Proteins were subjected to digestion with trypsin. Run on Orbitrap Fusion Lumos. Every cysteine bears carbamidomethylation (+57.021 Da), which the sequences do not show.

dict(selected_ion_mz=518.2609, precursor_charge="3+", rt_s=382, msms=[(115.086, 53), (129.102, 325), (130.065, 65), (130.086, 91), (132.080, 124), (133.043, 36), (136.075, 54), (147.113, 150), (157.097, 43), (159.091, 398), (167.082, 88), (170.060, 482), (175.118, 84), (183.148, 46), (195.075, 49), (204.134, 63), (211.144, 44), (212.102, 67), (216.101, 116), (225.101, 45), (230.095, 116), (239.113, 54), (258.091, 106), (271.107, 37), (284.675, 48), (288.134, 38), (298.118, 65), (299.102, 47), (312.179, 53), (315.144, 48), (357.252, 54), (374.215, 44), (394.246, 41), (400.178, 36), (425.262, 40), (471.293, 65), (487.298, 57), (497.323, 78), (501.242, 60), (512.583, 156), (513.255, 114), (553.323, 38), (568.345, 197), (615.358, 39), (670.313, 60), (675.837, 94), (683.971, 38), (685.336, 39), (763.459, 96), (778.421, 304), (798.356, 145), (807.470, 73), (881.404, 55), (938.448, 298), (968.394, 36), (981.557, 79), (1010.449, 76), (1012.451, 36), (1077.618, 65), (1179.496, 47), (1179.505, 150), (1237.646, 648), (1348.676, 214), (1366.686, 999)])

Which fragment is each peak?
129.102 y1-H2O
130.086 y1-NH3
133.043 immonium C(cam)
147.113 y1
159.091 immonium W
183.148 PL-CO internal
211.144 PL internal
212.102 PGG internal
284.675 y6++
288.134 a2
298.118 b2-H2O
357.252 y3
471.293 y5
512.583 p-NH3+++
568.345 y6
807.470 y9
968.394 b8-NH3
1077.618 y11
1179.496 b11-NH3
1237.646 y12
1348.676 y13-H2O
1366.686 y13

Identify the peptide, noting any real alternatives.
WECNRPAAPGGPLK, confident